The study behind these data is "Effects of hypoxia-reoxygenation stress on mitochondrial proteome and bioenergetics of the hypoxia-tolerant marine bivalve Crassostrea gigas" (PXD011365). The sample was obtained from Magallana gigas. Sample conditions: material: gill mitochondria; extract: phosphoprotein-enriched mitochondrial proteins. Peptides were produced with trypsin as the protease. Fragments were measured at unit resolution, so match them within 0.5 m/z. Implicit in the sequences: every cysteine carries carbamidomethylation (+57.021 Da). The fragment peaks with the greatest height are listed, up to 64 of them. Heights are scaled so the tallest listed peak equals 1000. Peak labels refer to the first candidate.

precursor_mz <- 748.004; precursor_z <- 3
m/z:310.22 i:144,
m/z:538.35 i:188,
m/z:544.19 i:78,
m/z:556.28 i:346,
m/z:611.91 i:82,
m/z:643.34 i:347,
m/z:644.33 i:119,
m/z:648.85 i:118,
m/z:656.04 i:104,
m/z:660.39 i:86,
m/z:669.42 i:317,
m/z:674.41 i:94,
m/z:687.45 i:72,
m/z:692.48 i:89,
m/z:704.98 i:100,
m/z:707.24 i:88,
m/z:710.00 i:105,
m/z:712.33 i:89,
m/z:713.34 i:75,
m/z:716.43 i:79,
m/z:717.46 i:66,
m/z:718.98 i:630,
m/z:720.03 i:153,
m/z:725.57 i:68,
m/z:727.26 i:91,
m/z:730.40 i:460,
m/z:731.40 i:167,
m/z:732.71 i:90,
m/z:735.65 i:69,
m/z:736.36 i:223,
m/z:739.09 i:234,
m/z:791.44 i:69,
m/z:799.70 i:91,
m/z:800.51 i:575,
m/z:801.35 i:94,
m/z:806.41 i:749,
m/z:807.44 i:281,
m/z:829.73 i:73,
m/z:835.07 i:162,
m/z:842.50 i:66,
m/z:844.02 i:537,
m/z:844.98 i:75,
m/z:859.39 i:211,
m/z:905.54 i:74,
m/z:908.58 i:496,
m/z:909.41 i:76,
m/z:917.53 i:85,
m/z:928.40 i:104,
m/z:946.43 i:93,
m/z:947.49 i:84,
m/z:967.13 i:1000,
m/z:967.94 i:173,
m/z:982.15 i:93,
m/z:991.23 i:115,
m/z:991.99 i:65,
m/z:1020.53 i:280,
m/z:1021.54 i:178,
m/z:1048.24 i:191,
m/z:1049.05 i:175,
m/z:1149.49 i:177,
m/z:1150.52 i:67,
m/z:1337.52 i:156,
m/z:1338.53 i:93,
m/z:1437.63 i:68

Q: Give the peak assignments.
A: 310.22: y2 | 556.28: y4 | 643.34: y5 | 806.41: y6 | 905.54: y7 | 1020.53: y8 | 1149.49: y9 | 648.85: y10++ | 692.48: y11++ | 991.23: y17++ | 544.19: b5 | 730.40: b7 | 859.39: b8 | 946.43: b9 | 611.91: b11++ | 1337.52: b12 | 669.42: b12++ | 718.98: b13++ | 800.51: b14++ | 844.02: b15++ | 917.53: b16++ | 967.13: b17++ | 982.15: y17-H2O++ | 712.33: b7-H2O | 928.40: b9-H2O | 660.39: b12-H2O++ | 710.00: b13-H2O++ | 791.44: b14-H2O++ | 835.07: b15-H2O++ | 908.58: b16-H2O++ | 538.35: y4-H2O or b10-H2O++ | 644.33: y5 isotope | 731.40: b7 isotope | 807.44: y6 isotope | 1021.54: y8 isotope | 1150.52: y9 isotope | 1338.53: b12 isotope

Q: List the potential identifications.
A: NM(+15.99)PANSVESFEDVYSFVYK (high)

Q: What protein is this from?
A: Deferrochelatase/peroxidase YfeX (A0A8W8IQC9), residues 189 to 207 (other genes whose proteins hold it: 8).

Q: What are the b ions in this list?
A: b5, b7, b8, b9, b11, b12, b13, b14, b15, b16 and b17.